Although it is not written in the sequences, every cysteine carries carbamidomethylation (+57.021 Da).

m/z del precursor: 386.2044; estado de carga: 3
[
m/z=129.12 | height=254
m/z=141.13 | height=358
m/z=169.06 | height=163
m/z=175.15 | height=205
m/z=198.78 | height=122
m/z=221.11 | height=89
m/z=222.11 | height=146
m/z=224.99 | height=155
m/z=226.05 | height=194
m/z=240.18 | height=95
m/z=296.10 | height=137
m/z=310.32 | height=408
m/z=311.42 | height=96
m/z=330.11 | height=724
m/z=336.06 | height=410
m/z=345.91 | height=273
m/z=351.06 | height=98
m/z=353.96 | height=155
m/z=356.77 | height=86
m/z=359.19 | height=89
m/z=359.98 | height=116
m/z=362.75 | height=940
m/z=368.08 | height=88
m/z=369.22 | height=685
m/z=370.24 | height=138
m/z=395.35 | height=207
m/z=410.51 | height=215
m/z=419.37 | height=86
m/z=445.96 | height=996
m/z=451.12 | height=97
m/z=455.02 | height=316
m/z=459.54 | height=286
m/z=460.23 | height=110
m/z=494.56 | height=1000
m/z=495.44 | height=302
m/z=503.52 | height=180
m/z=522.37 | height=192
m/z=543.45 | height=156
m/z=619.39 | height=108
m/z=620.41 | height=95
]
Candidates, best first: {"APAKPRS(+79.97)PPR": "99%"}
Molecular formula: C47H82N17O15P; Cleavages seen: 6 of 9; Taxon: Homo sapiens
Explained peaks:
[
m/z=129.12 | height=254 | ann=?
m/z=141.13 | height=358 | ann=a2
m/z=169.06 | height=163 | ann=b2
m/z=175.15 | height=205 | ann=y1
m/z=198.78 | height=122 | ann=?
m/z=221.11 | height=89 | ann=?
m/z=222.11 | height=146 | ann=b3-18
m/z=224.99 | height=155 | ann=?
m/z=226.05 | height=194 | ann=?
m/z=240.18 | height=95 | ann=b3
m/z=296.10 | height=137 | ann=?
m/z=310.32 | height=408 | ann=?
m/z=311.42 | height=96 | ann=?
m/z=330.11 | height=724 | ann=?
m/z=336.06 | height=410 | ann=?
m/z=345.91 | height=273 | ann=b7-98^2
m/z=351.06 | height=98 | ann=?
m/z=353.96 | height=155 | ann=?
m/z=356.77 | height=86 | ann=?
m/z=359.19 | height=89 | ann=?
m/z=359.98 | height=116 | ann=?
m/z=362.75 | height=940 | ann=y9^3
m/z=368.08 | height=88 | ann=b4
m/z=369.22 | height=685 | ann=y3
m/z=370.24 | height=138 | ann=y3+i
m/z=395.35 | height=207 | ann=y6^2
m/z=410.51 | height=215 | ann=?
m/z=419.37 | height=86 | ann=?
m/z=445.96 | height=996 | ann=y8-98^2
m/z=451.12 | height=97 | ann=?
m/z=455.02 | height=316 | ann=?
m/z=459.54 | height=286 | ann=y7^2
m/z=460.23 | height=110 | ann=?
m/z=494.56 | height=1000 | ann=y8^2 or y9-98^2
m/z=495.44 | height=302 | ann=?
m/z=503.52 | height=180 | ann=?
m/z=522.37 | height=192 | ann=?
m/z=543.45 | height=156 | ann=y9^2
m/z=619.39 | height=108 | ann=?
m/z=620.41 | height=95 | ann=?
]

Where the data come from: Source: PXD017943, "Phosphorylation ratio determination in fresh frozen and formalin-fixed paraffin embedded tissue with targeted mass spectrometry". The sample analysed here came from Homo sapiens. The mass spectrometer used for acquisition was Orbitrap Fusion Lumos. Fragments were measured at unit resolution, so match them within 0.5 m/z.